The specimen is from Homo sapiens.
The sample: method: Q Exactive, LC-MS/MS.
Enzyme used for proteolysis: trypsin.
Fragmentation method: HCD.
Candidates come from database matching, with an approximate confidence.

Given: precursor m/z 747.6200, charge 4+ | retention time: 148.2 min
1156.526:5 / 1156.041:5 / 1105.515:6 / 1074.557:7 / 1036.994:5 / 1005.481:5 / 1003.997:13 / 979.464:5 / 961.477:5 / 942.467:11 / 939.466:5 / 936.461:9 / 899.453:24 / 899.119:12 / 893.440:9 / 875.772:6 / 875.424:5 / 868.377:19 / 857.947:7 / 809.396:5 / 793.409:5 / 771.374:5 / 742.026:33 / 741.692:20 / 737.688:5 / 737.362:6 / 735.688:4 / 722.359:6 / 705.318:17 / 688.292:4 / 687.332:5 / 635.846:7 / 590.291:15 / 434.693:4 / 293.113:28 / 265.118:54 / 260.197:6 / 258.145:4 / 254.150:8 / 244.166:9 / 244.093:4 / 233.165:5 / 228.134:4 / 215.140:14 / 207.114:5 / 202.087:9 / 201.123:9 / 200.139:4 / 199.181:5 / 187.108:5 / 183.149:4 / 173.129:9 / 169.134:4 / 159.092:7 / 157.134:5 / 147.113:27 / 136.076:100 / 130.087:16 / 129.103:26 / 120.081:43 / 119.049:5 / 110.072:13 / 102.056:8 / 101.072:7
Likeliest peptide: YEASILTHDSSIRYLQEIYN(+0.98)SNNQK
ID confidence: moderate
Alternative assignments: YEASILTHDSSIRYLQEIYNSN(+0.98)NQK, very low; YEASILTHDSSIRYLQEIYNSNN(+0.98)QK, very low; YEASILTHDSSIRYLQEIYNSNNQ(+0.98)K, very low
Positional isomers that this scan does not fully resolve.
Source protein: Fibrinogen gamma chain (FGG, P02679); Organism: Homo sapiens
Ions assigned, taking the likeliest candidate: immonium Q 101.07, immonium E 102.06, immonium H 110.07, y1-H2O 129.10, y1-NH3 130.09, immonium Y 136.08, y1 147.11, SI-CO internal 173.13, SI internal 201.12, LT internal 215.14, y2-NH3 258.15, a2 265.12, b2 293.11, y7 2+ 434.69, y5 590.29, y6-NH3 688.29, y6 705.32, b13 2+ 737.36, y7 868.38, y22 3+ 875.42, y23 3+ 899.12, y23 3+ isotope 899.45, b16 2+ 939.47, b17 2+ 1004.00, y17 2+ 1036.99, y18 2+ 1105.52, y19 2+ 1156.04